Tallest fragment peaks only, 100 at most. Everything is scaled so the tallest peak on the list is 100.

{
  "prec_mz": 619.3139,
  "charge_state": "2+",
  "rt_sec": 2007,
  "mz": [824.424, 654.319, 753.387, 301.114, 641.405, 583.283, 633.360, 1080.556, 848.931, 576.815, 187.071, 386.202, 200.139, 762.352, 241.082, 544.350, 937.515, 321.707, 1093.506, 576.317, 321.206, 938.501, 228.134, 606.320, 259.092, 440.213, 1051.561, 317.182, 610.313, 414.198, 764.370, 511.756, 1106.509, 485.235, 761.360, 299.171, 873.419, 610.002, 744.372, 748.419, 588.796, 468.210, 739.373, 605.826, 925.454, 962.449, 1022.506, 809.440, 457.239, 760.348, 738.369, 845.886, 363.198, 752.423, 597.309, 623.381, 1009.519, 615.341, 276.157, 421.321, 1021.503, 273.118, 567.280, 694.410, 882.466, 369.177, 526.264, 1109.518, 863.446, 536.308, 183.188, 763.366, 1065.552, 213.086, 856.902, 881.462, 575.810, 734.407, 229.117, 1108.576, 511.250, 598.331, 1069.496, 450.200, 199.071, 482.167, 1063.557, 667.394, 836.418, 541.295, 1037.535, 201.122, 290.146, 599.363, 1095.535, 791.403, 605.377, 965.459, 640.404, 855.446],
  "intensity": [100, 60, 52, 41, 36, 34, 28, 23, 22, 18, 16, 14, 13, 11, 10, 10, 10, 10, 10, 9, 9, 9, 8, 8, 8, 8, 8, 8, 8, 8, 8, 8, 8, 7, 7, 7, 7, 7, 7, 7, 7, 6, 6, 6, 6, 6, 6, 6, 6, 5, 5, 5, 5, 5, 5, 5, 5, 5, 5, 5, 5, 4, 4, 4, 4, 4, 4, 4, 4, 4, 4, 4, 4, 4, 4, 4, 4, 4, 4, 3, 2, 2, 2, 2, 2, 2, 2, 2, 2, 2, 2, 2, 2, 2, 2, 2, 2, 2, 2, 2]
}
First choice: GENIAVAGYSTR 99%
PTMs: none
Calculated monoisotopic mass: 1236.6099 Da
Error: +2.7 ppm
Protein: Dehydrogenase/reductase SDR family member 2, mitochondrial (DHRS2, Q13268)
Location: 268-279
Taxon: Homo sapiens
Observed mass: 1236.613 Da
Residues the ladder does not order: G1-E2, T11-R12
Fragment assignments:
* 187.071 = b2
* 200.139 = internal-NI-CO
* 228.134 = internal-NI
* 273.118 = a3
* 299.171 = internal-NIA
* 301.114 = b3
* 363.198 = y3
* 386.202 = a4
* 414.198 = b4
* 457.239 = a5
* 468.210 = b5-NH3
* 485.235 = b5
* 526.264 = y4
* 567.280 = b6-NH3
* 583.283 = y5
* 654.319 = y6
* 753.387 = y7
* 824.424 = y8
* 937.515 = y9
* 962.449 = b10
* 1051.561 = y10

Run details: Species of origin: Homo sapiens. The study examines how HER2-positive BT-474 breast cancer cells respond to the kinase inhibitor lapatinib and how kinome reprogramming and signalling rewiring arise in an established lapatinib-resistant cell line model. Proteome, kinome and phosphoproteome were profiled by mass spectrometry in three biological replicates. Recorded for this sample: strain: BT-474; material: cultured breast cancer cells; extract: full proteome, hydrophilic strong anion exchange fractionation; fraction: 21. Fragmentation type: HCD.